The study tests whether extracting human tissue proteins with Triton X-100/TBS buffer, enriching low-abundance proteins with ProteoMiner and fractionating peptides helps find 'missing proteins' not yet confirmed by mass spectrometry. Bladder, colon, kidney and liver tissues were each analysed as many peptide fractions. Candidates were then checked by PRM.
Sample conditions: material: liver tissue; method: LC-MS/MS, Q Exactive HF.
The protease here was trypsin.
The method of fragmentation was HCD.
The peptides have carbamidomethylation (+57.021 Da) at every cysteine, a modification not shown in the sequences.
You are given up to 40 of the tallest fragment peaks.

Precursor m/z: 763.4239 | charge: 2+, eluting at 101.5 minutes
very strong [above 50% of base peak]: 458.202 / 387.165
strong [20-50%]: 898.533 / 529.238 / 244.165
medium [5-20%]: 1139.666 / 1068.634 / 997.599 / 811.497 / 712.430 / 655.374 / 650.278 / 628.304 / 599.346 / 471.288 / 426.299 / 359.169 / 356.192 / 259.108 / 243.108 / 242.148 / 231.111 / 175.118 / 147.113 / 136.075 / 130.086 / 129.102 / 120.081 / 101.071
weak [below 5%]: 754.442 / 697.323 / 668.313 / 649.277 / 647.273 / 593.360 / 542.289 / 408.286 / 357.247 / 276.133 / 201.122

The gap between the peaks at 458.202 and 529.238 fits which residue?
The step is 71.036; alanine (A) has residue mass 71.037 and matches it.

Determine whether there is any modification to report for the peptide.
Yes (cyclisation to pyroglutamate on the N-terminus).

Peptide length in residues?
Its length is 14 residues.

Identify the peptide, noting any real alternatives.
[Gln->pyro-Glu]-QFQAAVSVIQNLPK
Conf.: 0.99
Alternatives: n/a

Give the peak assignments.
147.113,y1
244.165,y2
357.247,y3
471.288,y4
599.346,y5
712.430,y6
811.497,y7
898.533,y8
997.599,y9
1068.634,y10
1139.666,y11
259.108,b2
387.165,b3
458.202,b4
529.238,b5
628.304,b6
129.102,y1-H2O
130.086,y1-NH3
697.323,b7-H2O
231.111,a2
359.169,a3
242.148,internal IQ
243.108,internal QN
276.133,internal FQ
356.192,internal IQN
101.071,imm(Q)
120.081,imm(F)

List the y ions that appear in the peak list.
y1, y2, y3, y4, y5, y6, y7, y8, y9, y10 and y11.

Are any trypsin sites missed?
None were missed.